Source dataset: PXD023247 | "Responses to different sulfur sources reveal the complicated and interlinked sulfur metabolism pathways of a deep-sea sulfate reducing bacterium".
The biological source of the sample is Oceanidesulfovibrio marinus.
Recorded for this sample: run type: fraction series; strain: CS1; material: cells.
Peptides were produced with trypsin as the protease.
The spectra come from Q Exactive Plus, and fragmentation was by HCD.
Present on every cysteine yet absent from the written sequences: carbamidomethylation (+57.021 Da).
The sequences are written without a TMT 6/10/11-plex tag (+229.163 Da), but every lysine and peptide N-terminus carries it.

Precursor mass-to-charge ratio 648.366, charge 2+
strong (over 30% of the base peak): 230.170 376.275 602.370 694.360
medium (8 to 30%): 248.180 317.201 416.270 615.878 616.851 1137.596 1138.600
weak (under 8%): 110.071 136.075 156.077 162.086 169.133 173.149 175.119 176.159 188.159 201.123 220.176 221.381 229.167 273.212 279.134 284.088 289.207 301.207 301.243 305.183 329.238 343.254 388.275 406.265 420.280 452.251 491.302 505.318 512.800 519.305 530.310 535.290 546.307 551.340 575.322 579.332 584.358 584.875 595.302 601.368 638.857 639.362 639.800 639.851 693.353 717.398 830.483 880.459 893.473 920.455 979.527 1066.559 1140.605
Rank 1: SVYDPEK
P(correct): 99%
Other contenders: none close
Elemental formula: C53[13C]8H96N10[15N]2O18
Intensity explained: 60%
Bonds covered: 6 of 6
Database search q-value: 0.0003
Source protein: Adenylyl-sulfate reductase subunit alpha (DQK91_00230, A0A6P1ZPA3)
Location: 642-648
Species: Oceanidesulfovibrio marinus
Measured neutral mass: 1294.717 Da
Fragment annotation:
- 602.370: y3
- 694.360: b4
- 230.170: tag ion
- 376.275: y1
- 317.201: b1
- 416.270: b2
- 579.332: b3
- 388.275: a2
- 880.459: y5
- 717.398: y4
- 639.362: parent-18^2
- 136.075: Imm-Y
- 639.851: parent-17^2
- 505.318: y2
- 920.455: b6
- 584.358: y3-18
- 289.207: a1
- 979.527: y6
- 551.340: a3